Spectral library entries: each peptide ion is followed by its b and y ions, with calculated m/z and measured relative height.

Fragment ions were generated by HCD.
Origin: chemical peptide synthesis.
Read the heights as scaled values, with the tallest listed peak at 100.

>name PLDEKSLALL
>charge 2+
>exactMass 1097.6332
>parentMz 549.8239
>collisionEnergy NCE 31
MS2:
(132.102,51) [y1]
(211.144,37) [b2]
(245.186,48) [y2]
(326.171,22) [b3]
(427.735,23) [b8++]
(455.214,20) [b4]
(484.277,22) [b9++]
(583.309,25) [b5]
(644.434,5) [y6]
(773.477,10) [y7]
(783.425,22) [b7]
(854.462,100) [b8]
(888.504,52) [y8]
(967.546,40) [b9]
(1001.588,23) [y9]

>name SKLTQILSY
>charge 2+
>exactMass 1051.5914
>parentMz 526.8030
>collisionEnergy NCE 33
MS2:
(182.081,86) [y1]
(216.134,12) [b2]
(269.113,100) [y2]
(279.666,3) [b5++]
(329.218,8) [b3]
(336.208,2) [b6++]
(382.197,4) [y3]
(430.266,6) [b4]
(436.266,2) [b8++]
(495.281,1) [y4]
(558.325,26) [b5]
(671.409,53) [b6]
(784.493,22) [b7]
(871.525,9) [b8]

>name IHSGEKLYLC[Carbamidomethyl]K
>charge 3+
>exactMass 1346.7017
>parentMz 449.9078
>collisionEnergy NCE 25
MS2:
(147.113,6) [y1]
(251.150,36) [b2]
(292.149,2) [y4++]
(307.143,12) [y2]
(326.674,6) [b6++]
(338.182,4) [b3]
(348.691,6) [y5++]
(383.216,9) [b7++]
(412.739,4) [y6++]
(420.228,16) [y3]
(464.748,3) [b8++]
(505.771,7) [y8++]
(521.290,1) [b9++]
(524.246,8) [b5]
(549.287,100) [y9++]
(583.291,32) [y4]
(601.305,2) [b10++]
(617.816,33) [y10++]
(652.341,8) [b6]
(696.375,11) [y5]
(824.470,1) [y6]

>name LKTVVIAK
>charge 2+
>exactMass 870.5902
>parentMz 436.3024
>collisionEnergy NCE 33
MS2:
(147.113,43) [y1]
(218.150,38) [y2]
(242.186,19) [b2]
(331.234,31) [y3]
(343.234,3) [b3]
(379.760,14) [y7++]
(430.302,21) [y4]
(529.371,17) [y5]
(541.371,9) [b5]
(630.419,100) [y6]
(654.455,2) [b6]
(758.513,19) [y7]